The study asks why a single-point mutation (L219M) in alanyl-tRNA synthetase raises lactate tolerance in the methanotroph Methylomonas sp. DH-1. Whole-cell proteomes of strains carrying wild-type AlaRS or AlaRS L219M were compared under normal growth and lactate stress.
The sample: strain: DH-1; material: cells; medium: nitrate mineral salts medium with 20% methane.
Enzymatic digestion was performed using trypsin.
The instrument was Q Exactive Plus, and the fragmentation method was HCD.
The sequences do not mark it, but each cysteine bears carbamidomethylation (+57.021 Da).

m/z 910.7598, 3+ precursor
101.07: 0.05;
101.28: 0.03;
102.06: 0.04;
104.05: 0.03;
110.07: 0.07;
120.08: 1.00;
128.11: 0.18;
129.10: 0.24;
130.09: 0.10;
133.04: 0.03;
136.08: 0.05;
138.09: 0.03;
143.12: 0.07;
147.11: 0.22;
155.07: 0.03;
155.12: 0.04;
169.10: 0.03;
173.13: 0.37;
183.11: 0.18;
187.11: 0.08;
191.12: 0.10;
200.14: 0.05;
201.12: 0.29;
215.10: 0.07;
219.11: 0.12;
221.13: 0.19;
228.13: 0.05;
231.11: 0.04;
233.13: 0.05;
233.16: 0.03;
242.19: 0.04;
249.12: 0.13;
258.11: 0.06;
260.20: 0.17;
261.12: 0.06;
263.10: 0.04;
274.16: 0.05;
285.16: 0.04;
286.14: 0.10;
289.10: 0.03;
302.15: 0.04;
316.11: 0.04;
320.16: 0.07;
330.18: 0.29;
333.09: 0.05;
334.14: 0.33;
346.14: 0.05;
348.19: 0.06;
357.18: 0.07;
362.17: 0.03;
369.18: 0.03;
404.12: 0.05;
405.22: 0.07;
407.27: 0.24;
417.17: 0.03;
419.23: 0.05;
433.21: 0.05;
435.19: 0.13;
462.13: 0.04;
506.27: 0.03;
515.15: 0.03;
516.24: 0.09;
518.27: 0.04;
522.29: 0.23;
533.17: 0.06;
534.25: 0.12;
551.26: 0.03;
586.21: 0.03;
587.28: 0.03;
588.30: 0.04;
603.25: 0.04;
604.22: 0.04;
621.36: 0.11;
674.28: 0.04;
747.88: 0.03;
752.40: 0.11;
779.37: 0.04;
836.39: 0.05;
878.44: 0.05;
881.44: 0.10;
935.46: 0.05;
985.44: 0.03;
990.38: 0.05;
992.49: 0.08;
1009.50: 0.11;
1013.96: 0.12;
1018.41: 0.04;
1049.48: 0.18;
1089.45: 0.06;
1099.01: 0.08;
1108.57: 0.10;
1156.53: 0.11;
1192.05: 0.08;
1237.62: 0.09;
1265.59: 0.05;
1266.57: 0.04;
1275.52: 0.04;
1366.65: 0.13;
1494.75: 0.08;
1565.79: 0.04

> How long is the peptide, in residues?
24 residues in total.

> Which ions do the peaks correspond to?
Q immonium at 101.07, E immonium at 102.06, M immonium at 104.05, F immonium at 120.08, y1-H2O at 129.10, y1-NH3 at 130.09, C(cam) immonium at 133.04, y1 at 147.11, a2 at 173.13, b2-H2O at 183.11, internal DV-CO at 187.11, internal FA-CO at 191.12, internal AK at 200.14, b2 at 201.12, internal DV at 215.10, internal FA at 219.11, internal TF-CO at 221.13, internal VQ at 228.13, internal TF-H2O at 231.11, y2-H2O at 242.19, internal TF at 249.12, internal QE at 258.11, y2 at 260.20, internal DF at 263.10, internal ADV at 286.14, internal AGC at 289.10, internal TFA-H2O at 302.15, internal DEA at 316.11, internal TFA at 320.16, b3-H2O at 330.18, internal GCD at 333.09, internal FAD at 334.14, internal MVD at 346.14, b3 at 348.19, internal EVQ at 357.18, internal VDF at 362.17, internal AGCD at 404.12, y3 at 407.27, b4 at 419.23, internal FADV at 433.21, internal TFAD at 435.19, internal GCDE at 462.13, a5 at 506.27, b5-H2O at 516.24, y4 at 522.29, b5 at 534.25, y5 at 621.36, y12++ at 747.88, y6 at 752.40, y7 at 881.44, y16++ at 985.44, y8 at 1009.50, y17++ at 1013.96, y18++ at 1049.48, y19++ at 1099.01, y9 at 1108.57, y20++ at 1156.53, y21++ at 1192.05, y10 at 1237.62, y22++ at 1265.59, y11 at 1366.65, y12 at 1494.75, y13 at 1565.79

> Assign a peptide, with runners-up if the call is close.
VTFADVAGCDEAKEEVQEMVDFLK
P(correct): 99%

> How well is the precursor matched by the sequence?
Calculation gives m/z 910.7594, hence an error of +0.4 ppm.